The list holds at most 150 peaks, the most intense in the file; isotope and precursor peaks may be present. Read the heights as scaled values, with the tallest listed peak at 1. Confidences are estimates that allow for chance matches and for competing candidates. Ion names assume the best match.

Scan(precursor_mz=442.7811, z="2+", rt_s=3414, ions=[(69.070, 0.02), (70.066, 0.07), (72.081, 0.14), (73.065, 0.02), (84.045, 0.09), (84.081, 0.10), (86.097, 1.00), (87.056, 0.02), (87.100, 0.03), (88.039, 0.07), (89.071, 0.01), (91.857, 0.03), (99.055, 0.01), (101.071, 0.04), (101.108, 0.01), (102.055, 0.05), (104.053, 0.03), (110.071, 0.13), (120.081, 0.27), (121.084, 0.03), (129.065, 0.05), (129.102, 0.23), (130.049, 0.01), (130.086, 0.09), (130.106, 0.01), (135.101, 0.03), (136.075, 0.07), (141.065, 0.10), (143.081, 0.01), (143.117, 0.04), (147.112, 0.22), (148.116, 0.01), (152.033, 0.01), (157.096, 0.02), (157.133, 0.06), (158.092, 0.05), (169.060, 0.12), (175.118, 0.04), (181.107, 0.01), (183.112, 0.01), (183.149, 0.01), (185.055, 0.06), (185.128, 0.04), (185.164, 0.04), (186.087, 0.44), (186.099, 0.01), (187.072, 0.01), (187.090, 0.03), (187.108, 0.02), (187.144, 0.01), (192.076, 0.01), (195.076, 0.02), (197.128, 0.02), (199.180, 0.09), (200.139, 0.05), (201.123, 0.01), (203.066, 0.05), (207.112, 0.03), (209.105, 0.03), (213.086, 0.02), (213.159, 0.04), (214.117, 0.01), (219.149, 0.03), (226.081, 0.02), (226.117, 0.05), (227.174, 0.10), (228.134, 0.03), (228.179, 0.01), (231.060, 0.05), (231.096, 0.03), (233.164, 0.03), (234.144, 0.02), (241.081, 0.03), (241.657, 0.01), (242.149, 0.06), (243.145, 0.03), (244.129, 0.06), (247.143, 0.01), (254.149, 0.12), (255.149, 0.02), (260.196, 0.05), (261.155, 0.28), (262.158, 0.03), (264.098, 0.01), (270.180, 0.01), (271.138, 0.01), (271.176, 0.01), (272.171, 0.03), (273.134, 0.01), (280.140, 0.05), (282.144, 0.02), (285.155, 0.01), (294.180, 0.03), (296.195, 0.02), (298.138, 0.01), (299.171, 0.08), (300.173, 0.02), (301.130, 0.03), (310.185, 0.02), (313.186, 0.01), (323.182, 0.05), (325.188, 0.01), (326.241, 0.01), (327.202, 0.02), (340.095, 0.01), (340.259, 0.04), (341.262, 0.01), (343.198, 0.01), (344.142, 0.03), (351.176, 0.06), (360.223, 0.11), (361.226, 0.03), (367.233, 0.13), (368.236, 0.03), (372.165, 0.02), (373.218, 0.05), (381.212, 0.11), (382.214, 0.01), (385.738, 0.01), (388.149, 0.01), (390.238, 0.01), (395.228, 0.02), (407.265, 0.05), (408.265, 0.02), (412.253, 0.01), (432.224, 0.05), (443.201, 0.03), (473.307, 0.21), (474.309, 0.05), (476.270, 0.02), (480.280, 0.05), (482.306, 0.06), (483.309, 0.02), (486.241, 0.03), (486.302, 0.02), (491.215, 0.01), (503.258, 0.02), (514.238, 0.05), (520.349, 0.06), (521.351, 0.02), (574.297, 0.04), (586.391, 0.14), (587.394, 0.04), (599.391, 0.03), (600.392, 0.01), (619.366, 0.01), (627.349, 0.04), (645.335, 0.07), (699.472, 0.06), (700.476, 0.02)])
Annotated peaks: 72.081 = imm(V); 84.081 = imm(K-NH3); 86.097 = imm(L/I); 87.056 = imm(N); 87.100 = imm(L/I) 13C; 101.108 = imm(K); 129.102 = y1-H2O; 130.086 = y1-NH3; 130.106 = y1-H2O 13C; 147.112 = y1; 148.116 = y1 13C; 158.092 = a2; 169.060 = b2-NH3; 185.164 = int LV-CO; 186.087 = b2; 187.090 = b2 13C; 199.180 = int LL-CO; 200.139 = int NL-CO; 213.159 = int LV; 214.117 = int VN; 227.174 = int LL; 228.134 = int NL; 228.179 = int LL 13C; 243.145 = y2-H2O; 244.129 = y2-NH3; 261.155 = y2; 262.158 = y2 13C; 271.176 = a3; 282.144 = b3-NH3; 299.171 = b3; 300.173 = b3 13C; 326.241 = int LLV; 327.202 = int LVN; 340.259 = int LLL; 341.262 = int LLL 13C; 343.198 = y3-NH3; 360.223 = y3; 361.226 = y3 13C; 395.228 = b4-NH3; 407.265 = y7++; 412.253 = b4; 473.307 = y4; 474.309 = y4 13C; 586.391 = y5; 587.394 = y5 13C; 699.472 = y6; 700.476 = y6 13C
Top hit: ANLLLVNK 99%
Modifications: none
Monoisotopic mass: 883.5491 Da
Intensity explained: 54%
Bond coverage: 7 of 7
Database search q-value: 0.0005
Protein: Large subunit GTPase 1 (LSG1, P53145)
Residues: 230-237
Measured neutral mass: 883.548 Da

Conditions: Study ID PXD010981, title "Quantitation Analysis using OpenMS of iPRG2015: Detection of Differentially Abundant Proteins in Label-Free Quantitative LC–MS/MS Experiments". Origin (species): Saccharomyces cerevisiae. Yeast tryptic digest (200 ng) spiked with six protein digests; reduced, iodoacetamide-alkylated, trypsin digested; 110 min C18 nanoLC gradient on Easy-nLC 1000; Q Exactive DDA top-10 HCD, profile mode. The sample: strain: S288c (ATCC 204508); material: tryptic digest of whole cells with spiked-in protein digests; spike-in mixture: sample 1. Proteolytic enzyme: trypsin. The mass spectrometer used was Q Exactive, with HCD as the fragmentation method.